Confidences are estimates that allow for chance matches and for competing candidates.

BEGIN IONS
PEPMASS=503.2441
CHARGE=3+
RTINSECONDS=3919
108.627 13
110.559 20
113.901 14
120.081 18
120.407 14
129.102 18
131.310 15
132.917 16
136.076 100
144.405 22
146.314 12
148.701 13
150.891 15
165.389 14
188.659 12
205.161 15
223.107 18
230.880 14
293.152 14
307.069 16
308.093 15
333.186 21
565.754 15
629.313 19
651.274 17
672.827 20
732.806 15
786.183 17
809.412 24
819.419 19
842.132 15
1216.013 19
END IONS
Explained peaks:
  333.19 y3 +TGR
  629.31 y10++
  672.83 y11++ +S
  223.11 a2
  120.08 imm(F)
  136.08 imm(Y)
First choice: YSYTFELRDTGR
How sure: 0.90
Modified residues: none
Elemental formula: C67H98N18O22
Precursor error: +0.1 ppm
Cleavages seen: 3 of 11
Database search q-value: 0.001
Observed mass: 1506.710 Da

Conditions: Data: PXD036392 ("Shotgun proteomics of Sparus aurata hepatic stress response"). The sample was taken from Sparus aurata. Sample details: material: liver; trial: net handling; time: 45 days. Protease for the digest: trypsin. Instrument for these spectra: Q Exactive.